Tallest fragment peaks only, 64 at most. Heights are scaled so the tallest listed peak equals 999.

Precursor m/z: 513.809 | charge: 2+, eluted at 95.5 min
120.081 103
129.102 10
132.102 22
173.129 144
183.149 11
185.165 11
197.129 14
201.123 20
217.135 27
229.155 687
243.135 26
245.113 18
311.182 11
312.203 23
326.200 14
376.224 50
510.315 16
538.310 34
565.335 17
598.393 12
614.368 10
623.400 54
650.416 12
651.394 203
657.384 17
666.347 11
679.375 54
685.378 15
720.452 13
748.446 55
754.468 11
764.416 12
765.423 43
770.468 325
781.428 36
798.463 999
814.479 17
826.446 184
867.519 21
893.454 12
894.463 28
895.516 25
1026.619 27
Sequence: GPRQVLFPL
Match probability: 0.99
Modifications: none | Molecular formula: C49H79N13O11 | Cleavages seen: 5 of 8 | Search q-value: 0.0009 | Precursor neutral mass: 1025.603 Da | Order not fixed by the main ion series: G1-R3, Q4-V5
Identified fragments: imm. F at 120.081, y1 at 132.102, y2 at 229.155, b3 at 311.182, b6^2 at 326.200, y3 at 376.224, a5 at 510.315, b5 at 538.310, a6 at 623.400, b6 at 651.394, a7 at 770.468, b7 at 798.463, a8 at 867.519, b8 at 895.516

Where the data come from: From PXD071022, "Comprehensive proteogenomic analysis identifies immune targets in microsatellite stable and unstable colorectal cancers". The origin of the sample is Homo sapiens. Note that the peptides were measured with no protease digestion. Tandem mass spectra were obtained on Orbitrap Ascend.